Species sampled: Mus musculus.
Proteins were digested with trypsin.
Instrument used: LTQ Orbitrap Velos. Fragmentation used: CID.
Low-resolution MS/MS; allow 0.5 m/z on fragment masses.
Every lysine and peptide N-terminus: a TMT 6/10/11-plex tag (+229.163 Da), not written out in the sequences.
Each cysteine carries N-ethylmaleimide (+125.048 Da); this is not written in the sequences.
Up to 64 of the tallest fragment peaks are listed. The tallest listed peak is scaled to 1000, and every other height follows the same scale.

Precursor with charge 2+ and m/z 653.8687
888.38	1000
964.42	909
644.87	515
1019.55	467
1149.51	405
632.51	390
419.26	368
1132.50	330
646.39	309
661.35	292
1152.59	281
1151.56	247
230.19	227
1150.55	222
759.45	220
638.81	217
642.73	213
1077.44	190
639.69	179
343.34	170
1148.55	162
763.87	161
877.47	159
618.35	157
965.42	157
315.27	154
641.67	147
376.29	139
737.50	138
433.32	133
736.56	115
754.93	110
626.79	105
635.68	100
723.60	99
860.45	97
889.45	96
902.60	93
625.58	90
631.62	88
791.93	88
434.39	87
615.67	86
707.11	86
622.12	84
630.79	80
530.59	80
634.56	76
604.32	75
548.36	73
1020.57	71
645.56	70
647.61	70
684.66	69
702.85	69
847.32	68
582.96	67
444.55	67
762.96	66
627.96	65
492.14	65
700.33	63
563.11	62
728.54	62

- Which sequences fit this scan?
  1. ISSELEMLR | 0.99

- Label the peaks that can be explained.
  a1+ 315.27
b1+ 343.34
y3+ 419.26
y4+ 548.36
a4+ 618.35
p-H2O++ 644.87
b4+ 646.39
y5+ 661.35
b5+ 759.45
y7-NH3+ or a6+ 860.45
y7+ 877.47
b6+ 888.38
b6+ M+1 889.45
y8+ 964.42
y8+ M+1 965.42
b7+ 1019.55
b7+ M+1 1020.57
b8+ 1132.50

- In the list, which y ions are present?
  y3, y4, y5, y7 and y8.

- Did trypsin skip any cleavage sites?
  No missed sites.

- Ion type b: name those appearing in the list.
  b1, b4, b5, b6, b7 and b8.